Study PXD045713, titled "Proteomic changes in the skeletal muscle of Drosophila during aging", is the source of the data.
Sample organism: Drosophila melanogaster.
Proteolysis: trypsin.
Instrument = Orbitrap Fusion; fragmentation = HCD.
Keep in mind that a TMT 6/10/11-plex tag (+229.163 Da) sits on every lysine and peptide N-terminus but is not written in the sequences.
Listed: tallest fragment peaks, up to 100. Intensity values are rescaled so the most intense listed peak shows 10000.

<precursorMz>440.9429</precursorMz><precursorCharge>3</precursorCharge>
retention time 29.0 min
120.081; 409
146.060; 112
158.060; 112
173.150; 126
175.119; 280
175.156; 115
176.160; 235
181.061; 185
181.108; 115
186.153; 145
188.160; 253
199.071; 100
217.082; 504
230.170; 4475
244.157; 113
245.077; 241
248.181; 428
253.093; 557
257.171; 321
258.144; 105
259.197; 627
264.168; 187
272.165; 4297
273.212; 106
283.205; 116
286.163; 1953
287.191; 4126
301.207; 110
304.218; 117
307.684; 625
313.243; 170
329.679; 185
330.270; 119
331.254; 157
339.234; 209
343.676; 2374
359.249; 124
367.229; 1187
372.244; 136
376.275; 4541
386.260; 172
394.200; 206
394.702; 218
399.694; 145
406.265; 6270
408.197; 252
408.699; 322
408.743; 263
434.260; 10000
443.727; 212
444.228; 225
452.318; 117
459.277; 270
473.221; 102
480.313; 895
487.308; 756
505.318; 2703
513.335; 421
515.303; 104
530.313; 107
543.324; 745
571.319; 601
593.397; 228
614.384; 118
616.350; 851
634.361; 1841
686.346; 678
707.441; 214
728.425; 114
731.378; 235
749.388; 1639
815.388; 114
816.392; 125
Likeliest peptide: HLINTHK
Certainty: 90%
PTMs: only the fixed ones
Theoretical neutral mass: 1319.8079 Da
Precursor error: -0.8 ppm
Protein: Centrosome-associated zinc finger protein Cp190 (Cp190, Q24478)
Position in protein: 493-499
Species: Drosophila melanogaster
Observed mass: 1319.807 Da
Residues the ladder does not order: none
Matched peaks: 376.275 [y1] | 230.170 [whole tag] | 367.229 [b1] | 480.313 [b2] | 513.335 [y2] | 257.171 [y2++] | 593.397 [b3] | 707.441 [b4] | 339.234 [a1] | 359.249 [y1-NH3] | 614.384 [y3] | 452.318 [a2] | 728.425 [y4]
Further peaks fit a co-eluting peptide: GFHDEEK (3+, m/z 440.57): 434.260 [b2] | 505.318 [y2] | 571.319 [b3] | 634.361 [y3] | 686.346 [b4] | 749.388 [y4] | 815.388 [b5]